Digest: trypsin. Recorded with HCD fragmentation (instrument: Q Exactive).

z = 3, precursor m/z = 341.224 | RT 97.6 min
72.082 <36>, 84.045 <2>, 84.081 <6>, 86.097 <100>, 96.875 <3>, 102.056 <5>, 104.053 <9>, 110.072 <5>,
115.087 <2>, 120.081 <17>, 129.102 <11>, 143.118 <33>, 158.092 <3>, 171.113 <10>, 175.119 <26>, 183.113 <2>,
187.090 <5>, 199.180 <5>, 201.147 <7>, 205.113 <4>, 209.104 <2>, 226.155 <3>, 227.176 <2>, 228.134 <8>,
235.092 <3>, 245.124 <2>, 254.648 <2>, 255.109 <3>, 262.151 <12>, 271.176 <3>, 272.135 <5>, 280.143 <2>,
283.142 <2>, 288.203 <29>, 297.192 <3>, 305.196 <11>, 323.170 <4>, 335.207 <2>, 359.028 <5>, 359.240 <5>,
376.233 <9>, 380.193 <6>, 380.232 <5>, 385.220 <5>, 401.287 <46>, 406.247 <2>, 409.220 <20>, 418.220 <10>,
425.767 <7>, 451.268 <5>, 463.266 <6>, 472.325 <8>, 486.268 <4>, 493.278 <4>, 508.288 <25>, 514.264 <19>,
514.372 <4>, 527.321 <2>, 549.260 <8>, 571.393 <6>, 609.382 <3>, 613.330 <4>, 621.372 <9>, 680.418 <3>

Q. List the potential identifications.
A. KPPGAGLLIR
Chance of being right: 99%
Other candidates: none found

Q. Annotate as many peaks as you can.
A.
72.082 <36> unknown, 84.045 <2> unknown, 84.081 <6> imm. K-NH3, 86.097 <100> imm. L/I, 96.875 <3> unknown, 102.056 <5> unknown, 104.053 <9> unknown, 110.072 <5> unknown,
115.087 <2> unknown, 120.081 <17> unknown, 129.102 <11> unknown, 143.118 <33> int(GL-CO), 158.092 <3> y1-NH3, 171.113 <10> int(GL), 175.119 <26> y1, 183.113 <2> unknown,
187.090 <5> unknown, 199.180 <5> int(LL-CO), 201.147 <7> y3++, 205.113 <4> unknown, 209.104 <2> unknown, 226.155 <3> b2, 227.176 <2> int(LL), 228.134 <8> unknown,
235.092 <3> unknown, 245.124 <2> unknown, 254.648 <2> b6++, 255.109 <3> unknown, 262.151 <12> unknown, 271.176 <3> y2-NH3, 272.135 <5> unknown, 280.143 <2> unknown,
283.142 <2> int(PGAG), 288.203 <29> y2, 297.192 <3> unknown, 305.196 <11> b3-H2O, 323.170 <4> int(PPGA), 335.207 <2> unknown, 359.028 <5> unknown, 359.240 <5> unknown,
376.233 <9> unknown, 380.193 <6> int(PPGAG), 380.232 <5> b4, 385.220 <5> unknown, 401.287 <46> y3, 406.247 <2> unknown, 409.220 <20> unknown, 418.220 <10> unknown,
425.767 <7> unknown, 451.268 <5> b5, 463.266 <6> unknown, 472.325 <8> unknown, 486.268 <4> unknown, 493.278 <4> int(PPGAGL), 508.288 <25> b6, 514.264 <19> unknown,
514.372 <4> y4, 527.321 <2> unknown, 549.260 <8> unknown, 571.393 <6> y5, 609.382 <3> unknown, 613.330 <4> unknown, 621.372 <9> b7, 680.418 <3> unknown

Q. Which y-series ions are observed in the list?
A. y1, y2, y3, y4 and y5.

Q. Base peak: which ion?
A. The ion at m/z 86.097 is imm. L/I, corresponding to the immonium ion of leucine or isoleucine.